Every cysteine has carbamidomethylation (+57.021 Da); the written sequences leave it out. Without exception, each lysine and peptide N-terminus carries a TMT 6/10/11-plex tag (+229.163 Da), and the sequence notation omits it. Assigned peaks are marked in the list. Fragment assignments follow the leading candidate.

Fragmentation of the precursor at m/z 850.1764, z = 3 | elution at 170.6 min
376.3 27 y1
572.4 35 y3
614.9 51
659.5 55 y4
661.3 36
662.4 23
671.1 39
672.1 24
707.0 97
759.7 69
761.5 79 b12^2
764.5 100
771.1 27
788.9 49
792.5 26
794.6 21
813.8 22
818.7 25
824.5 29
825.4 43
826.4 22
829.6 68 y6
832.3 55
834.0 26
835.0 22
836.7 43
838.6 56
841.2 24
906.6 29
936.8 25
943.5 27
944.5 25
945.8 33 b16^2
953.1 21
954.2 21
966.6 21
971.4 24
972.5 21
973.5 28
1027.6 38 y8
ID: LIVIGFISGYQTPTGLSPVK (90%)
Chemical formula: C115[13C]8H200N24[15N]2O31 | Theoretical neutral mass: 2547.5082 Da | Error: -0.3 ppm | Explained intensity: 22% | Bond coverage: 5 of 19 | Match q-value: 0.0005 | Protein match: Prostaglandin reductase 3 (PTGR3, Q8N4Q0) | Residues: 266-285 | Protein's organism: Homo sapiens

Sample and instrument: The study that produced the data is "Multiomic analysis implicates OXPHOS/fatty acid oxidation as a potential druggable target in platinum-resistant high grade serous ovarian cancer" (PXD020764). Sample from Homo sapiens. Cell lysates digested, acetyl-lysine peptides enriched with an antibody, TMT-10plex labelled with a pooled bridge channel, analysed by LC-MS/MS on an Orbitrap Fusion. Experimental condition: material: cells; health: high grade serous ovarian cancer; extract: acetyl-lysine peptide enrichment (acetylome); multiplexed conditions: cell line pairs (platinum-sensitive and resistant), carboplatin 8 h, 24 h or vehicle, plus bridge channel. Proteins were digested with trypsin. Spectra were acquired by CID fragmentation; the instrument was Orbitrap Fusion. The fragment scans are low resolution (about ±0.5 m/z).